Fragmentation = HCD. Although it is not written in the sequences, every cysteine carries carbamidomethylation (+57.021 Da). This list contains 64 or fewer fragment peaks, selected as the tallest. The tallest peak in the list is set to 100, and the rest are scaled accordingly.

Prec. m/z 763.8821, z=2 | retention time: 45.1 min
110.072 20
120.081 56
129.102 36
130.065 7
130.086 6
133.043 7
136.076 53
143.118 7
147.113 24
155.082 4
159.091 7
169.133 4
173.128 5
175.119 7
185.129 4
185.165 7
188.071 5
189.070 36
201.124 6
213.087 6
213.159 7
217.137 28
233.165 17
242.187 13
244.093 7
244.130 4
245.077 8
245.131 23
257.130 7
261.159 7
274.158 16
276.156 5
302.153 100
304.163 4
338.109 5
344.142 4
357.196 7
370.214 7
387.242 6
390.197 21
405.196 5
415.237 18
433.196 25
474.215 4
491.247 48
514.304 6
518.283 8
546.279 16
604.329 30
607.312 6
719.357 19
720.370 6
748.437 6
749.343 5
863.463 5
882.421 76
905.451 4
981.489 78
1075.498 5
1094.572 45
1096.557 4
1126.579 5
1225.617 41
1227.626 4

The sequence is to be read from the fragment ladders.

The neutral mass calculated from the precursor m/z 763.8821 and charge 2+ is 1525.750 Da.

Start at 19.018 (water plus a proton) and follow the y series from the C-terminus:
y1 147.113: +128.095 = K
y2 276.156: +129.043 = E
y3 390.197: +114.041 = N
y4 491.247: +101.050 = T
y5 604.329: +113.082 = L/I
y6 719.357: +115.028 = D
y7 882.421: +163.064 = Y
y8 981.489: +99.068 = V
y9 1094.572: +113.083 = L/I
y10 1225.617: +131.045 = M
The whole peptide (MH+) lies 301.14 above the last y ion, matching a gap, not read here

The b ladder begins at 1.007 (a proton) and is read from the N-terminus:
b2 189.070: +188.063 = perhaps G + M, or S + T (order unknown)
b3 302.153: +113.083 = L/I
b4 433.196: +131.043 = M
b5 546.279: +113.083 = L/I

The steps fix {188.063}LMLVYDLTNEK, where a mass stands for residues that they leave open. Each L may be isoleucine.

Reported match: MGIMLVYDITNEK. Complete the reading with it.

188.063 Da is MG, whose residues add up to 188.062.
The peptide's calculated mass is 1525.752 Da.

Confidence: 0.99
Peak identities: 129.102: y1-H2O | 130.086: y1-NH3 | 136.076: immonium Y | 147.113: y1 | 185.165: internal LV-CO | 189.070: b2 | 213.159: internal LV | 217.137: internal IM-CO | 244.093: internal NE | 245.131: internal IM | 274.158: a3 | 276.156: y2 | 302.153: b3 | 390.197: y3 | 405.196: a4 | 415.237: internal GIML | 433.196: b4 | 474.215: y4-NH3 | 491.247: y4 | 518.283: a5 | 546.279: b5 | 604.329: y5 | 719.357: y6 | 882.421: y7 | 981.489: y8 | 1094.572: y9 | 1225.617: y10